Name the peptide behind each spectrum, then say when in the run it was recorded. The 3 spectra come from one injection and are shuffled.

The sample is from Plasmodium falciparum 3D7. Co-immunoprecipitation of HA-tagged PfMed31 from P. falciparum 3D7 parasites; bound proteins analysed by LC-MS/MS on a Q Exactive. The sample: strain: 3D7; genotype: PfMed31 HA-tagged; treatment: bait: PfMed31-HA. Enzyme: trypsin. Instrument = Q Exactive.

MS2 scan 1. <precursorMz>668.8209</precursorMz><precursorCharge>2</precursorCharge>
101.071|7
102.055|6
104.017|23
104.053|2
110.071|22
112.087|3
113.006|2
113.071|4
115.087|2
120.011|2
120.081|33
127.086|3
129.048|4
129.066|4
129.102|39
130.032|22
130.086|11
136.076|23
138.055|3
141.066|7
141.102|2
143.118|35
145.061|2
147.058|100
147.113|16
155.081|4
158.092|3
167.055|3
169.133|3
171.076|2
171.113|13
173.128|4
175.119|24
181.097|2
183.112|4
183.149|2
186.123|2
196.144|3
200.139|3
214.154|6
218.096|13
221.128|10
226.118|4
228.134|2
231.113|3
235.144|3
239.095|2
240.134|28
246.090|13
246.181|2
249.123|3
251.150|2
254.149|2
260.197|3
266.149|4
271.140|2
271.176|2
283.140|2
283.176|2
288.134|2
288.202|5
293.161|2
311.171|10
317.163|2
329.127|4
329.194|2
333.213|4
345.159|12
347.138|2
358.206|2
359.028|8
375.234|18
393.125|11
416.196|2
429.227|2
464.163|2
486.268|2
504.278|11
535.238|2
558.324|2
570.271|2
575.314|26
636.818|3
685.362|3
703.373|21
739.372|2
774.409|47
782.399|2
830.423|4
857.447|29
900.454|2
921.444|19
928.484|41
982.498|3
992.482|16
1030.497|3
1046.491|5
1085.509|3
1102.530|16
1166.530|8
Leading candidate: GLC(+71.04)AM(+15.99)AQAESLR
Certainty: 90%
Alternative assignments: none found
What each peak is: Q immonium at 101.071 | E immonium at 102.055 | M immonium at 104.053 | R-NH3 immonium at 112.087 | a2 at 143.118 | y1-NH3 at 158.092 | b2 at 171.113 | y1 at 175.119 | internal-AQA at 271.140 | y2-NH3 at 271.176 | y2 at 288.202 | a3 at 317.163 | b3 at 345.159 | internal-M(+15.99)AQ at 347.138 | y3-NH3 at 358.206 | y3 at 375.234 | internal-C(+71.04)AM(+15.99) at 393.125 | b4 at 416.196 | internal-C(+71.04)AM(+15.99)A at 464.163 | y4-H2O at 486.268 | y4 at 504.278 | b6-CH4SO at 570.271 | y5 at 575.314 | prec-CH4SO^2 at 636.818 | y6-H2O at 685.362 | y6 at 703.373 | y7 at 774.409 | y8-CH4SO at 857.447 | y8 at 921.444 | y9-CH4SO at 928.484 | y9 at 992.482 | y10-CH4SO at 1102.530 | y10 at 1166.530
Recorded at 16.2 min

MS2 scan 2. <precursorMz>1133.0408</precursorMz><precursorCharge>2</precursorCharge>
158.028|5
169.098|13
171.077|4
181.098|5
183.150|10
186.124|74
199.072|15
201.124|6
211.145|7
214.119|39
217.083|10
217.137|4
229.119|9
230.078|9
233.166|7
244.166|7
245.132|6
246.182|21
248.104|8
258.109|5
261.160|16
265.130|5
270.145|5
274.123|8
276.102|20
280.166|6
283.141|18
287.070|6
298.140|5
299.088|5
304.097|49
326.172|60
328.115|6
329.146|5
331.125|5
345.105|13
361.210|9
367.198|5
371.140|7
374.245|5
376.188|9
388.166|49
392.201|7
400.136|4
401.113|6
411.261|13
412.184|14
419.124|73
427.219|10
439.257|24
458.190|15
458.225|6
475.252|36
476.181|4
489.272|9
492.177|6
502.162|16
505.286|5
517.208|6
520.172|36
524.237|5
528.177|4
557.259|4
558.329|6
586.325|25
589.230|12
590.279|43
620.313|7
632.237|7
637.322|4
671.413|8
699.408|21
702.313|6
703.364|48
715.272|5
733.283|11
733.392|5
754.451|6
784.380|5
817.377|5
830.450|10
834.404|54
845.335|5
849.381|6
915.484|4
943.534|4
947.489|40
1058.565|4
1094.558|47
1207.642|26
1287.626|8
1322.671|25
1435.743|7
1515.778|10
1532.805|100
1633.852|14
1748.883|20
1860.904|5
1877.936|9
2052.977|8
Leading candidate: NVC(+71.04)EDTPLDIFLMLDNDVK
Certainty: 90%
Alternative assignments: none found
What each peak is: internal-PL-CO at 183.150 | a2 at 186.124 | internal-DT-H2O at 199.072 | internal-LD-CO at 201.124 | internal-PL at 211.145 | b2 at 214.119 | internal-DT at 217.083 | internal-LM-CO at 217.137 | internal-LD at 229.119 | internal-DN at 230.078 | internal-IF-CO at 233.166 | internal-LM at 245.132 | y2 at 246.182 | internal-IF at 261.160 | internal-VC(+71.04) at 274.123 | internal-C(+71.04)E-CO at 276.102 | internal-C(+71.04)E at 304.097 | internal-PLD at 326.172 | internal-NDV at 329.146 | internal-DND at 345.105 | y3 at 361.210 | b3-NH3 at 371.140 | internal-IFL at 374.245 | internal-DIF at 376.188 | b3 at 388.166 | internal-FLM at 392.201 | internal-C(+71.04)ED-H2O at 401.113 | internal-C(+71.04)ED at 419.124 | internal-DTPL at 427.219 | internal-PLDI at 439.257 | internal-LDND at 458.190 | y4-NH3 at 458.225 | y4 at 475.252 | internal-LDIF at 489.272 | internal-IFLM at 505.286 | b4 at 517.208 | internal-C(+71.04)EDT at 520.172 | internal-PLDIF at 586.325 | y5 at 590.279 | b5 at 632.237 | internal-PLDIFL at 699.408 | y6 at 703.364 | b6-H2O at 715.272 | b6 at 733.283 | y7-NH3 at 817.377 | y7 at 834.404 | y8 at 947.489 | y9 at 1094.558 | y10 at 1207.642 | y11 at 1322.671 | y12 at 1435.743 | y13-NH3 at 1515.778 | y13 at 1532.805 | y14 at 1633.852 | y15 at 1748.883 | y16-NH3 at 1860.904 | y16 at 1877.936
Recorded at 51.6 min

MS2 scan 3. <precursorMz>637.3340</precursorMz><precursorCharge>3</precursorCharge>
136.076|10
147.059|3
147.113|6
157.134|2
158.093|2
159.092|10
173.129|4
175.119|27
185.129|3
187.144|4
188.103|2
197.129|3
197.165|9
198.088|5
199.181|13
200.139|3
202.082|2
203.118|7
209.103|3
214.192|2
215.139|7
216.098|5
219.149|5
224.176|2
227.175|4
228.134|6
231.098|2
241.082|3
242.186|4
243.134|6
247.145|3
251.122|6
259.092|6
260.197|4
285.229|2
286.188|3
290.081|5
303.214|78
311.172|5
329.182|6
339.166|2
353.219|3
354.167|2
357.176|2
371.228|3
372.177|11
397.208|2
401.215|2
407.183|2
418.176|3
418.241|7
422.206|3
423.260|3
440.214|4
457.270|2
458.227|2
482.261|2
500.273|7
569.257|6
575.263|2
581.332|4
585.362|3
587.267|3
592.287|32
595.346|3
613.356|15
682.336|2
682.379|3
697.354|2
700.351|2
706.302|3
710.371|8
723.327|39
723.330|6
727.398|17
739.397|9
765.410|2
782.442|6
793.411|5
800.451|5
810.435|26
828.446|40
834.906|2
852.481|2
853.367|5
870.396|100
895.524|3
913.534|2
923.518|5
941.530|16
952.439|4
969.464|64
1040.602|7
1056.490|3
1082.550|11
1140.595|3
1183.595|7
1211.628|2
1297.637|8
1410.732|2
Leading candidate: KIEEINTLVFMC(+71.04)DKR
Certainty: 90%
Alternative assignments: none found
What each peak is: y1-NH3 at 158.093 | y1 at 175.119 | internal-TL-CO at 187.144 | internal-NT-CO at 188.103 | internal-TL-H2O at 197.129 | internal-NT-H2O at 198.088 | internal-IN-CO at 200.139 | a2 at 214.192 | internal-TL at 215.139 | internal-NT at 216.098 | internal-VF-CO at 219.149 | b2-H2O at 224.176 | internal-IN at 228.134 | internal-EE-CO at 231.098 | internal-EE-H2O at 241.082 | b2 at 242.186 | internal-IE at 243.134 | internal-VF at 247.145 | internal-EE at 259.092 | y2-NH3 at 286.188 | internal-C(+71.04)D at 290.081 | y2 at 303.214 | internal-INT-H2O at 311.172 | internal-INT at 329.182 | internal-EIN-H2O at 339.166 | b3-H2O at 353.219 | internal-IEE-H2O at 354.167 | internal-EIN at 357.176 | b3 at 371.228 | internal-IEE at 372.177 | y3-NH3 at 401.215 | internal-C(+71.04)DK at 418.176 | y3 at 418.241 | internal-EINT at 458.227 | b4-H2O at 482.261 | b4 at 500.273 | y4-NH3 at 575.263 | a5 at 585.362 | y4 at 592.287 | b5-H2O at 595.346 | b5 at 613.356 | y11-NH3^2 at 697.354 | y5-NH3 at 706.302 | b6-NH3 at 710.371 | y5 at 723.327 | b6 at 727.398 | a7 at 800.451 | b7-H2O at 810.435 | b7 at 828.446 | y13^2 at 834.906 | y6-NH3 at 853.367 | y6 at 870.396 | a8 at 913.534 | b8-H2O at 923.518 | b8 at 941.530 | y7-NH3 at 952.439 | y7 at 969.464 | b9 at 1040.602 | y8 at 1082.550 | y9 at 1183.595 | y10 at 1297.637 | y11 at 1410.732
Recorded at 30.6 min